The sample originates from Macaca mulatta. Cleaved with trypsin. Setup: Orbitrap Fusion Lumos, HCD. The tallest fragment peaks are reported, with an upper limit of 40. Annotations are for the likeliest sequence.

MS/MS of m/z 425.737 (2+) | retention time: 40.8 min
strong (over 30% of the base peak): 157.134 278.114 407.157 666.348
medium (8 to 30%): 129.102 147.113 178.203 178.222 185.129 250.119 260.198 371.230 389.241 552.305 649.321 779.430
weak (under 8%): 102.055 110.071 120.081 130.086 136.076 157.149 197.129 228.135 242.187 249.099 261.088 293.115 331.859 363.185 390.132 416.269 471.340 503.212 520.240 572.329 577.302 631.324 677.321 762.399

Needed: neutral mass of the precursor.
849.459 Da, where the mass equals 2 times (m/z − 1.00728).

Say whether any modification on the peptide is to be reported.
Negative.

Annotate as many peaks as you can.
102.06 [E immonium], 129.10 [y1-H2O], 130.09 [y1-NH3], 136.08 [Y immonium], 147.11 [y1], 157.13 [a2], 185.13 [b2], 228.14 [internal LN], 242.19 [y2-H2O], 250.12 [internal NY-CO], 260.20 [y2], 278.11 [internal NY], 293.12 [internal YE], 371.23 [y3-H2O], 389.24 [y3], 407.16 [internal NYE], 520.24 [internal LNYE], 552.31 [y4], 649.32 [y5-NH3], 666.35 [y5], 762.40 [y6-NH3], 779.43 [y6]

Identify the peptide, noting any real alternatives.
ALNYEIK 99%

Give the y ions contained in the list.
y1, y2, y3, y4, y5 and y6.

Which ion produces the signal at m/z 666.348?
m/z 666.348 is due to y5, that is, the last 5 residues (NYEIK), charge 1+.